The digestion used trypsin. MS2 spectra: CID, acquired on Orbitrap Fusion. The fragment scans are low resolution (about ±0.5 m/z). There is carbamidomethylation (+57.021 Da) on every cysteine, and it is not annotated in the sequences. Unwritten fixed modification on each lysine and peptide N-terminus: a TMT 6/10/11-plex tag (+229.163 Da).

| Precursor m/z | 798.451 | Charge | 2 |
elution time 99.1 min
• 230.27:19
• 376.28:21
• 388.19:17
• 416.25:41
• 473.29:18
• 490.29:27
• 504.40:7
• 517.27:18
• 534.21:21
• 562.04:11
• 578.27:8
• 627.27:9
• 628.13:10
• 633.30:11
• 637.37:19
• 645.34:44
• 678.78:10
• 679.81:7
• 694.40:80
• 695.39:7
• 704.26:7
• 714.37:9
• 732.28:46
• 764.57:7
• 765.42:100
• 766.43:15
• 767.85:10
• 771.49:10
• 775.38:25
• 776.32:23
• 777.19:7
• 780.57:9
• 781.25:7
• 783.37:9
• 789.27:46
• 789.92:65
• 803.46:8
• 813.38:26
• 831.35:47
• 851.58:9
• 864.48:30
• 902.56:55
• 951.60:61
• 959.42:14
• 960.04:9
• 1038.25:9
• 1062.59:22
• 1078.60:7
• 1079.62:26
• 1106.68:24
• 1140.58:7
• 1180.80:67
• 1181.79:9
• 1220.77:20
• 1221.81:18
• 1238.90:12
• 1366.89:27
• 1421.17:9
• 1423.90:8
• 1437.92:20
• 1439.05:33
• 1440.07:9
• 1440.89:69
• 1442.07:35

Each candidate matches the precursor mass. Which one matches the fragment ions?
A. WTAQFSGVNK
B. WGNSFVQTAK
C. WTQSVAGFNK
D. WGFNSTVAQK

WTQSVAGFNK, option C. Matched ions (b and y): 9 for A, 8 for B, 18 for C and 9 for D.

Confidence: firm
Annotated peaks:
- 376.28: y1 +K
- 490.29: y2 +N
- 637.37: y3 +F
- 694.40: y4 +G
- 765.42: y5 +A
- 864.48: y6 +V
- 951.60: y7 +S
- 1079.62: y8 +Q
- 1180.80: y9 +T
- 416.25: b1 +W
- 517.27: b2 +T
- 645.34: b3 +Q
- 732.28: b4 +S
- 831.35: b5 +V
- 902.56: b6 +A
- 959.42: b7 +G
- 1106.68: b8 +F
- 473.29: y2-NH3
- 1062.59: y8-NH3
- 627.27: b3-H2O
- 714.37: b4-H2O
- 813.38: b5-H2O
- 388.19: a1
- 704.26: a4
- 803.46: a5
- 1078.60: a8
- 789.92: parent-H2O++
- 695.39: y4 isotope
- 766.43: y5 isotope
- 1181.79: y9 isotope